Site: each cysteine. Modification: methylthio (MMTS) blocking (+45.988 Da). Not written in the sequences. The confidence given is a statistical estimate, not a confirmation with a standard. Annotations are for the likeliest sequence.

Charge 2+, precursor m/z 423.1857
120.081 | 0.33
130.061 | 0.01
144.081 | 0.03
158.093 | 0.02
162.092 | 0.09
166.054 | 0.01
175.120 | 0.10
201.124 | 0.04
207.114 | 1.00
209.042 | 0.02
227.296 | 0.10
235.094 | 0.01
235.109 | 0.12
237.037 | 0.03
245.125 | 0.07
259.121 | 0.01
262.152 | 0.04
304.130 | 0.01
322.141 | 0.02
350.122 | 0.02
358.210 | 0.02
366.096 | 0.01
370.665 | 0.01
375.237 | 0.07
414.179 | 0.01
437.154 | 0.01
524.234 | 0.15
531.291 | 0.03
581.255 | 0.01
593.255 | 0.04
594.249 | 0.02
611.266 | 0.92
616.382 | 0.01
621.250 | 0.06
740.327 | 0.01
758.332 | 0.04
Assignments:
- 207.114: a2+
- 611.266: y5+
- 120.081: imm. F
- 524.234: y4+
- 235.109: b2+
- 175.120: y1+
- 245.125: y2-NH3+
- 375.237: y3+
- 593.255: y5-H2O+
- 262.152: y2+
- 201.124: int LS
- 758.332: y6+
- 237.037: int SC
- 158.093: y1-NH3+
- 209.042: int SC-CO
- 322.141: b3+
- 358.210: y3-NH3+
- 350.122: int SCL
- 414.179: precursor-H2O++
- 740.327: y6-H2O+
- 437.154: int SCLS
- 304.130: b3-H2O+
- 370.665: y6-H2O++
Top candidate: SFSCLSR
Estimated probability: 0.99
Could also be: -
Molecular formula: C34H56N10O11S2; Precursor mass error: -0.4 ppm; Cleavages seen: 6 of 6; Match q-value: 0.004; Protein: Keratin, type II cytoskeletal 2 epidermal (KRT2, P35908); Protein's organism: Homo sapiens; Termini: one end was not made by the enzyme; Residues whose order the peaks leave open: none

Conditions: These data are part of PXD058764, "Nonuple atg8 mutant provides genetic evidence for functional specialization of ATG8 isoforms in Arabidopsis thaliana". Organism: Arabidopsis thaliana. Recorded for this sample: strain: Col-0; material: seedlings, 7-day-old; extract: streptavidin pull-down of biotinylated proteins, on-bead trypsin digest. Digestion enzyme: trypsin. Mass spectrometer Orbitrap Exploris 480, fragmentation HCD.